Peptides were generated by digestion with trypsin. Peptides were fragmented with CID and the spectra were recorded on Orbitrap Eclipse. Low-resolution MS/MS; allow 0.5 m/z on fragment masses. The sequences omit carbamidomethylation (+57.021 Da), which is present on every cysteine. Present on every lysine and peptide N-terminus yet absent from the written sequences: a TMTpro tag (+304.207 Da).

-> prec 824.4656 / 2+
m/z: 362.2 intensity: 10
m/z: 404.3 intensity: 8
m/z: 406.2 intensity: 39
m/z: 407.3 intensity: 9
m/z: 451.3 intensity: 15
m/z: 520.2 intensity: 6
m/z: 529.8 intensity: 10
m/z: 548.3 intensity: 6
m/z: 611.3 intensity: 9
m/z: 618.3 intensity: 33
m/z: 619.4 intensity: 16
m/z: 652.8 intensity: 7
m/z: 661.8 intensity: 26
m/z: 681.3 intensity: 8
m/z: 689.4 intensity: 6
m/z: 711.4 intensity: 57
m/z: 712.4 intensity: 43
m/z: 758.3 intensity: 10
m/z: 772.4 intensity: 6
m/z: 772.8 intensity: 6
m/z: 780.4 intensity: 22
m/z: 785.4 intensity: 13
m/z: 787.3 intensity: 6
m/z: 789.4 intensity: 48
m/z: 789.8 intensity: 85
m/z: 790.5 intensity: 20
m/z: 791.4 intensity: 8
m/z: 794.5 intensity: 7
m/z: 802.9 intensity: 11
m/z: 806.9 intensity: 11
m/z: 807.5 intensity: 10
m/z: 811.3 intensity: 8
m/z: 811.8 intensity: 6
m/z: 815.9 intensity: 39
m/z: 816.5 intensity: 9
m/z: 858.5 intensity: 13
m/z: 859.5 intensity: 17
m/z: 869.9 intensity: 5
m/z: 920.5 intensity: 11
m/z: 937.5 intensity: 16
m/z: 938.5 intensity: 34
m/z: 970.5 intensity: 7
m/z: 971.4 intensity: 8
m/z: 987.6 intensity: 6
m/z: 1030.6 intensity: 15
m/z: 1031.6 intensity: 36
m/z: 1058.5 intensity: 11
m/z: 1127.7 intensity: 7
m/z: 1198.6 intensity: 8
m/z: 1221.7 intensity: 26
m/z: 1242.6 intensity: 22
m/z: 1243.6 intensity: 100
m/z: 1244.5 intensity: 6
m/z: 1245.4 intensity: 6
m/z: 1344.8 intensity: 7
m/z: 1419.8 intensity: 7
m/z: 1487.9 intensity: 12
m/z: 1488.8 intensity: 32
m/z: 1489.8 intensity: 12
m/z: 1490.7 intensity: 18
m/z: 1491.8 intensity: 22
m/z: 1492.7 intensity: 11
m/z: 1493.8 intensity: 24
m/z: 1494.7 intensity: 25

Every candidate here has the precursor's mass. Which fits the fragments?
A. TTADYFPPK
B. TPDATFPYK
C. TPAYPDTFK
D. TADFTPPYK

It is B, TPDATFPYK. Count the b and y ions that match: 4 for A, 10 for B, 4 for C and 6 for D.

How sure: confident, 99%
Ions assigned:
* 451.3 = y1+ +K
* 711.4 = y3+ +PY
* 858.5 = y4+ +F
* 1030.6 = y6+ +AT
* 1242.6 = y8+ +PD
* 406.2 = b1+ +T
* 618.3 = b3+ +PD
* 689.4 = b4+ +A
* 790.5 = b5+ +T
* 937.5 = b6+ +F
* 1127.7 = y7-H2O+
* 772.4 = b5-H2O+
* 815.9 = parent-H2O++
* 407.3 = b1+ M+1
* 619.4 = b3+ M+1
* 791.4 = b5+ M+1